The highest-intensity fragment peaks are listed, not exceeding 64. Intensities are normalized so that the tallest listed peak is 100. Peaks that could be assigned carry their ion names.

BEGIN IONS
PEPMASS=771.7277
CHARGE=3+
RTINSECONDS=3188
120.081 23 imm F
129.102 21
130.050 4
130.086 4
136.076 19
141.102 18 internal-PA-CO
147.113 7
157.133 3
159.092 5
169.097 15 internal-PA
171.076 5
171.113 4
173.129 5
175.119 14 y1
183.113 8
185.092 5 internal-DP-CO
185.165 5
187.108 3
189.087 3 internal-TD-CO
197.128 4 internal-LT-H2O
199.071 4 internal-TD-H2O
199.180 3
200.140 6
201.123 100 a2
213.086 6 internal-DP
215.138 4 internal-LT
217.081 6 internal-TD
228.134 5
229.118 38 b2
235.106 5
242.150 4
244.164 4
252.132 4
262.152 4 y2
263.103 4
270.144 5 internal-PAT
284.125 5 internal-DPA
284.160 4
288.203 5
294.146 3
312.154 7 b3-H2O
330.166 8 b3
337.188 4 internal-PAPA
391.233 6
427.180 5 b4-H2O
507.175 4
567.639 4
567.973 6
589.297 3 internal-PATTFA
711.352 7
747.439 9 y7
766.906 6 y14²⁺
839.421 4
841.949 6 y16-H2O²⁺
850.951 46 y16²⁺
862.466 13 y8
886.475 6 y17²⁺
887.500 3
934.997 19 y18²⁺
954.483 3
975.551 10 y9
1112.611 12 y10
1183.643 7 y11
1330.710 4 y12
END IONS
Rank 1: DLTDPAPATTFAHLDATTVLSR (99%)
Precursor error: -1.5 ppm; Bonds covered: 14 of 21; Source protein: ATP synthase F(1) complex catalytic subunit beta, mitochondrial (Atp5f1b, P56480); Position in protein: 366-387; Species: Mus musculus; Observed mass: 2312.161 Da; Residues the ladder does not order: D1-L2, P7-A8, A16-L20

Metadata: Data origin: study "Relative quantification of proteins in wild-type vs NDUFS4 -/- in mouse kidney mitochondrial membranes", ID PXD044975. Material from Mus musculus was analysed. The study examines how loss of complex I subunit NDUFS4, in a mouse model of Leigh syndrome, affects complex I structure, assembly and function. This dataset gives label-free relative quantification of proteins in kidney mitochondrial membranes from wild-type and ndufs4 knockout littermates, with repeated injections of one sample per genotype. Recorded for this sample: material: kidney mitochondrial membranes; genotype: wild type; health: healthy; time: age 4-5 weeks. Cleavage enzyme: trypsin. Which instrument and fragmentation? Q Exactive HF and HCD.